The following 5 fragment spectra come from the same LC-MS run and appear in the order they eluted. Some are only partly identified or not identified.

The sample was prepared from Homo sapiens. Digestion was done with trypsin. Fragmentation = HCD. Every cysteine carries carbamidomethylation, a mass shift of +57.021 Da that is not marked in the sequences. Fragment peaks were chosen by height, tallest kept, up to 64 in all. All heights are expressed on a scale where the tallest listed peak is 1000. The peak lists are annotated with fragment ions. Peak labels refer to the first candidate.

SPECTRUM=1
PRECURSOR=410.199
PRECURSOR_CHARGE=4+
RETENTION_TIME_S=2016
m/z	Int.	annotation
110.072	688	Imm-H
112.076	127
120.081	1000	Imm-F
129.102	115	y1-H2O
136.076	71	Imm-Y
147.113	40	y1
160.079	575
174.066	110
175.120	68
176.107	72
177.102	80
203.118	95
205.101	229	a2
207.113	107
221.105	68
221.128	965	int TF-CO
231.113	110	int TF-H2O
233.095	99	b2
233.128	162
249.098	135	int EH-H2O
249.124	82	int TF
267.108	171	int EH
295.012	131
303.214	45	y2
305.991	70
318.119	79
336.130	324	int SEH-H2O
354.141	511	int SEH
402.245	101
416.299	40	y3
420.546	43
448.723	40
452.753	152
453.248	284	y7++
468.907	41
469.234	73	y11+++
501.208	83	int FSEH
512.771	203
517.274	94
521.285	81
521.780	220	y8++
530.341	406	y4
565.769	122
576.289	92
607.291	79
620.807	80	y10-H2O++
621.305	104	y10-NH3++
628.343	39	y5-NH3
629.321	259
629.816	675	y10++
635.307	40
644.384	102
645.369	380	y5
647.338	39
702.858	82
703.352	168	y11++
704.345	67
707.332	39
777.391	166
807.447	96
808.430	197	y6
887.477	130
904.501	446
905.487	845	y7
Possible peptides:
#1 MTFSEHPYN(deam)NLRK (98%)
Bonds covered: 10 of 12 | Residues whose order the peaks leave open: M1-T2, S4-E5

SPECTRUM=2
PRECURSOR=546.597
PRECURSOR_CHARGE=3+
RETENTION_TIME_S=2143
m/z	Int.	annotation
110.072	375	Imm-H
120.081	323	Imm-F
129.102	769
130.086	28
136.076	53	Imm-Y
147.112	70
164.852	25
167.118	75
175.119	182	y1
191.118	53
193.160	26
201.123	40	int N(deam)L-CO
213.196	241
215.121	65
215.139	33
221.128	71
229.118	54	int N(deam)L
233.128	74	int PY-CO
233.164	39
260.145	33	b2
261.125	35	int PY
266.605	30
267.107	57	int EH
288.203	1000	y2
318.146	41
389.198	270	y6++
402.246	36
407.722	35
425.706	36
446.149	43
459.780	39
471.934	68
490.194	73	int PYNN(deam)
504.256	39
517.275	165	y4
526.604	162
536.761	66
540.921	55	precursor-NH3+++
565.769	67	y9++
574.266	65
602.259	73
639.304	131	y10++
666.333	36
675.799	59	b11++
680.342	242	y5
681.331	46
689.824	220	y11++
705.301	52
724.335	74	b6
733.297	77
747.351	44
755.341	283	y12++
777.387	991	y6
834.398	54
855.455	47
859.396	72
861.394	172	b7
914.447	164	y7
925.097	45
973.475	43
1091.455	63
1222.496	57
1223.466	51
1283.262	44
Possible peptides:
#1 KMTFSEHPYNN(deam)LR (70%)
#2 KMTFSEHPYN(deam)NLR (25%)

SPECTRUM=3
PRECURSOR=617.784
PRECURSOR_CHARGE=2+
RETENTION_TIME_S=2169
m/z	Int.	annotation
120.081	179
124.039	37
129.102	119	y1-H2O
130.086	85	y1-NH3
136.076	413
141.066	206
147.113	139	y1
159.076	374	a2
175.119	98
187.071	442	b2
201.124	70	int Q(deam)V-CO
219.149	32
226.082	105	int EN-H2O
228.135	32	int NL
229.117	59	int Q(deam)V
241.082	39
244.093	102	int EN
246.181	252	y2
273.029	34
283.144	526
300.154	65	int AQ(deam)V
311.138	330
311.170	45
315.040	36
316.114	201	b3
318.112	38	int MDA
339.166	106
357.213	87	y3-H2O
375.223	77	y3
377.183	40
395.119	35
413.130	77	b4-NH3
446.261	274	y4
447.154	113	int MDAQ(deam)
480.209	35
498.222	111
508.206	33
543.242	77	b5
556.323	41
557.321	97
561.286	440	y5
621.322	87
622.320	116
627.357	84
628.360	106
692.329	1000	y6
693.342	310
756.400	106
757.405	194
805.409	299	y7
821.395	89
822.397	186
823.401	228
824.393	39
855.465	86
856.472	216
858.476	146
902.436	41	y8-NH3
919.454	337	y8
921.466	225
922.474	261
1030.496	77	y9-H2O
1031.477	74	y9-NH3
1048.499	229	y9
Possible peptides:
#1 GEENLMDAQ(deam)VK (99%)
Bonds covered: 9 of 10 | Source protein: T-complex protein 1 subunit theta (CCT8, P50990) | Residues whose order the peaks leave open: G1-E2

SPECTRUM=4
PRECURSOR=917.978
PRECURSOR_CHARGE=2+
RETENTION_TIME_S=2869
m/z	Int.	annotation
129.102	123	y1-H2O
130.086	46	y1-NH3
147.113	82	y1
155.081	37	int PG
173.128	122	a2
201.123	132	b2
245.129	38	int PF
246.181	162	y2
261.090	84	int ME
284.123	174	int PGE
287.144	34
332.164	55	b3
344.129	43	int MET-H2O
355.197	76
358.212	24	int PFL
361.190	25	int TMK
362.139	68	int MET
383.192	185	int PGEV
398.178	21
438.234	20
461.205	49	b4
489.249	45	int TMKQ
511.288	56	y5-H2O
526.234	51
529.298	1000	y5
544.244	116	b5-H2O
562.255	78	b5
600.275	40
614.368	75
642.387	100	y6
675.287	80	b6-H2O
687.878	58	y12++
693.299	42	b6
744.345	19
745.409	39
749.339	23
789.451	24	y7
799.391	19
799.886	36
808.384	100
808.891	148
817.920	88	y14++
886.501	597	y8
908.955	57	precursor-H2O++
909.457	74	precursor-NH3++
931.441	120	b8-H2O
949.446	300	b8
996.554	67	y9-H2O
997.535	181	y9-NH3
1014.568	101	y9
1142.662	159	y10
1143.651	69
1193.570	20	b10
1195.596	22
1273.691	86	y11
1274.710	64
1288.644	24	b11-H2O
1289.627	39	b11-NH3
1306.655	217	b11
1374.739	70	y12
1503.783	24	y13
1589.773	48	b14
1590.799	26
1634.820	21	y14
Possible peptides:
#1 SLMETMKQPFLPGEVK (99%)
Bonds covered: 12 of 15 | Residues whose order the peaks leave open: S1-L2, P12-E14

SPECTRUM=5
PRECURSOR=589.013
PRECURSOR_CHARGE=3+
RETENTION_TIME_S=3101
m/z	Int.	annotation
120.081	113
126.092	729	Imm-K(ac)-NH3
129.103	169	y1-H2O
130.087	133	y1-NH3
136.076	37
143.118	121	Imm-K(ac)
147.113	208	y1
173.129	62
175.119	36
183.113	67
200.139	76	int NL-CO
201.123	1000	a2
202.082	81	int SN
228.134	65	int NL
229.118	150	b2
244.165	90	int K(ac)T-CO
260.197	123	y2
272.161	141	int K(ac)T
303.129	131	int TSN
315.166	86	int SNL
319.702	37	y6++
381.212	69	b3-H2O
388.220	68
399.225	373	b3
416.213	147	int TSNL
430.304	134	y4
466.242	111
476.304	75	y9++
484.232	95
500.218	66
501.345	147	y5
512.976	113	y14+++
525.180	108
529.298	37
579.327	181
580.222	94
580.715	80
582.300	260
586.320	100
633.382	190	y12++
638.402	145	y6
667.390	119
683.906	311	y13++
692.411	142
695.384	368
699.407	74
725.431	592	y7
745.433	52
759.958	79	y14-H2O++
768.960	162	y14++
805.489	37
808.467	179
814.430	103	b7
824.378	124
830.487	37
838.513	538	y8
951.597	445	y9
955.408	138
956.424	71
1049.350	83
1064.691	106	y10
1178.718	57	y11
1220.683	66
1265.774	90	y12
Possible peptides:
#1 DLK(ac)TSNLLLSHAGILK (95%)
Bonds covered: 13 of 15 | Residues whose order the peaks leave open: D1-L2, G13-I14